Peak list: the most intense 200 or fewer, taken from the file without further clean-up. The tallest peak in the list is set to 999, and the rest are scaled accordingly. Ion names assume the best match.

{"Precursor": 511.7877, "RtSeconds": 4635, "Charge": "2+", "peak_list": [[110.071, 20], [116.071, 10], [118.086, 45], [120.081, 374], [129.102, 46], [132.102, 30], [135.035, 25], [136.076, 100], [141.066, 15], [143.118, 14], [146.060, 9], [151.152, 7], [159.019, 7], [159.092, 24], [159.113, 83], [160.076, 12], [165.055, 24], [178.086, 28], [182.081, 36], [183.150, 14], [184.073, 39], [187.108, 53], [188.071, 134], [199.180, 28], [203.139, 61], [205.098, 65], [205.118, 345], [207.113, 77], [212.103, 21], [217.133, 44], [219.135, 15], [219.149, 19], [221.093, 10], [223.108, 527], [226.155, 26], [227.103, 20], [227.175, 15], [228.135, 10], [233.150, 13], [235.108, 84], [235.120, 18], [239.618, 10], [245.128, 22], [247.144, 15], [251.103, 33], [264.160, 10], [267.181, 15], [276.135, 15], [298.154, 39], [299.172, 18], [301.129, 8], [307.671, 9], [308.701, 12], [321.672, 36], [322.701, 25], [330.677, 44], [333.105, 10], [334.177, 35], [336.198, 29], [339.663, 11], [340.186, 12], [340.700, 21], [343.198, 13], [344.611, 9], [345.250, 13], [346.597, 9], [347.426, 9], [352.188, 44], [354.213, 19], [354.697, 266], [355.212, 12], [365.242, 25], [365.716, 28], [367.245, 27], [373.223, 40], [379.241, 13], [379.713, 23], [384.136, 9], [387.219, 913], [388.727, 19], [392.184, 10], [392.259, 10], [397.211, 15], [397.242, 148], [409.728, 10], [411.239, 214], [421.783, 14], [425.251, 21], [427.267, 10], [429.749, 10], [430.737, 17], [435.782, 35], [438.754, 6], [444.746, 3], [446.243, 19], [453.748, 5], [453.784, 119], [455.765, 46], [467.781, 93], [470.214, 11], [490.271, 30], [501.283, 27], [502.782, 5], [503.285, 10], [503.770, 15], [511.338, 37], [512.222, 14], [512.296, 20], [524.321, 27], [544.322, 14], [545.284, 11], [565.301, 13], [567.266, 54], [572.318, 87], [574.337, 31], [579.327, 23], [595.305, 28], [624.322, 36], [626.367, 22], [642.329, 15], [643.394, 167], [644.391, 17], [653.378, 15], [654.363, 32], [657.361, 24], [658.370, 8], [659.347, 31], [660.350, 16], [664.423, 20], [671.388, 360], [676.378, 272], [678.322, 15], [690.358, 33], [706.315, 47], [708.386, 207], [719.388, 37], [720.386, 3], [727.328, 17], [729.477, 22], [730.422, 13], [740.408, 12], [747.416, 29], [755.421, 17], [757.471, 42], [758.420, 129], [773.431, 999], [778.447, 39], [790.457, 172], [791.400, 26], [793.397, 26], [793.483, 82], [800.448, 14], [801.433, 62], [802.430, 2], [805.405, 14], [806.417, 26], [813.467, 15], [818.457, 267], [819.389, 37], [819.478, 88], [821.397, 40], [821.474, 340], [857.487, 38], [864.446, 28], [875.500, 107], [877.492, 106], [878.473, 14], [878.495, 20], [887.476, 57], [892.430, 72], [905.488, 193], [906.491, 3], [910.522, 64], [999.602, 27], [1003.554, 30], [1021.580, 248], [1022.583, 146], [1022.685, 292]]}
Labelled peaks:
  118.086 y1
  120.081 immonium F
  187.108 y2-H2O
  205.118 y2
  217.133 a2
  245.128 b2
  299.172 int. QAV
  334.177 y3-H2O
  336.198 b6++
  352.188 y3
  354.213 int. PKQ
  373.223 b3
  409.728 b7++
  425.251 int. PKQA
  427.267 int. KQAV
  446.243 int. QAVF
  501.283 b4
  502.782 precursor-H2O++
  524.321 int. PKQAV
  544.322 a5
  572.318 b5
  643.394 a6
  653.378 b6-H2O
  654.363 b6-NH3
  671.388 b6
  778.447 y7
  790.457 a7
  800.448 b7-H2O
  801.433 b7-NH3
  802.430 b7-NH3 isotope
  818.457 b7
  857.487 y8-H2O
  875.500 y8
  877.492 a8
  878.495 a8 isotope
  887.476 b8-H2O
  905.488 b8
  906.491 b8 isotope
Sequence: FPKQAVFSV
Match confidence: 99%
Molecular formula: C50H75N11O12
Monoisotopic mass: 1021.5597 Da
Error: +1.2 ppm
Bonds covered: 8 of 8
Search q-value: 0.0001
Protein: Dedicator of cytokinesis protein 10 (DOCK10, Q96BY6)
Protein positions: 490-498
Species: Homo sapiens
Residues the ladder does not order: none

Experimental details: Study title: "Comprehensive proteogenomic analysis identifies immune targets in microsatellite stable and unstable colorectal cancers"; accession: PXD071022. Source species: Homo sapiens. Conditions of this sample: material: primary tumor tissue (colon); clinical group: colorectal adenocarcinoma; extract: HLA class I peptides (W6/32 immunoprecipitation). The peptides were analyzed without enzymatic digestion. Spectrometer: Orbitrap Ascend.